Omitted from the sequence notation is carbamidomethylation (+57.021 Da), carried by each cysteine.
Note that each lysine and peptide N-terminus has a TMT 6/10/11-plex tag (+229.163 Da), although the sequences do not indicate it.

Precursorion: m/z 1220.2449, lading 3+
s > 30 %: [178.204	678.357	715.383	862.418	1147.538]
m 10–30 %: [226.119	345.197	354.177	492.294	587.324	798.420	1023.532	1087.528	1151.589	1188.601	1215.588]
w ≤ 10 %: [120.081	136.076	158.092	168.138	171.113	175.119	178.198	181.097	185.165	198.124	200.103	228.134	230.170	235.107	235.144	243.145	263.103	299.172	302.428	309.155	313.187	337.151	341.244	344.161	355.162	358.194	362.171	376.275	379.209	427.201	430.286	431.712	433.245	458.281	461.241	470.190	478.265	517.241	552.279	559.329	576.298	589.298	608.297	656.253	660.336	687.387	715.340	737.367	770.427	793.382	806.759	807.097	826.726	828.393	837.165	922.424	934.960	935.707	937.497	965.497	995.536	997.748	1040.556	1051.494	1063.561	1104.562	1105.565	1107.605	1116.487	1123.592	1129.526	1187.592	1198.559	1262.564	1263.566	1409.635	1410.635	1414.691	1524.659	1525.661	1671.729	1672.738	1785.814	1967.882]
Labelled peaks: [(120.081, "Imm-F"), (136.076, "Imm-Y"), (158.092, "y1-NH3"), (171.113, "internal-LG"), (175.119, "y1"), (198.124, "internal-PQ-CO"), (200.103, "internal-QA"), (226.119, "internal-PQ"), (228.134, "internal-VQ"), (230.170, "tag ion"), (235.107, "internal-FD-CO"), (263.103, "internal-FD"), (299.172, "internal-VQA"), (313.187, "internal-QAL"), (337.151, "internal-PQE-H2O"), (344.161, "internal-PTY-H2O"), (345.197, "b1"), (354.177, "internal-PQQ"), (355.162, "internal-PQE"), (362.171, "internal-PTY"), (379.209, "y3"), (430.286, "a2"), (458.281, "b2"), (461.241, "internal-PTYV"), (470.190, "internal-DPQE"), (492.294, "y4"), (552.279, "internal-PQQPT"), (559.329, "a3"), (587.324, "b3"), (589.298, "internal-PTYVQ"), (656.253, "internal-PQEDGE"), (660.336, "internal-PTYVQA"), (678.357, "y6"), (687.387, "a4"), (715.340, "internal-PQQPTY"), (715.383, "b4"), (793.382, "y7"), (798.420, "b5-CH4SO"), (862.418, "b5"), (922.424, "y8"), (1023.532, "b7-CH4SO"), (1087.528, "b7"), (1129.526, "y10-H2O"), (1147.538, "y10"), (1151.589, "b8-CH4SO"), (1187.592, "a8"), (1198.559, "b8-NH3"), (1215.588, "b8"), (1262.564, "y11"), (1263.566, "y11+i"), (1409.635, "y12"), (1410.635, "y12+i"), (1524.659, "y13"), (1525.661, "y13+i"), (1671.729, "y14"), (1672.738, "y14+i")]
Leading candidate: DIEQM(ox)PQQPTYVQALFDFDPQEDGELGFR (prob. 99%)
Molecular formula: C160[13C]4H241N38[15N]O54S | Calculated mass: 3657.7136 Da | Cleavages seen: 18 of 28 | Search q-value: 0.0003 | Protein: Growth factor receptor-bound protein 2 (Grb2, Q60631) | Residues: 150-178 | Residues whose order the peaks leave open: P6-Q7, P9-L15, P20-Q21, G24-E25, G27-F28

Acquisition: The biological material was derived from Mus musculus. Sample conditions: run type: fraction series; material: liver; genotype: Hlcs floxed; time: 24 h fasted; tmt mix: eGFP-injected control and iCre-injected Hlcs liver knockout; fraction: 16. Digestion of the proteins employed trypsin. Acquisition details: instrument Orbitrap Fusion Lumos, fragmentation HCD.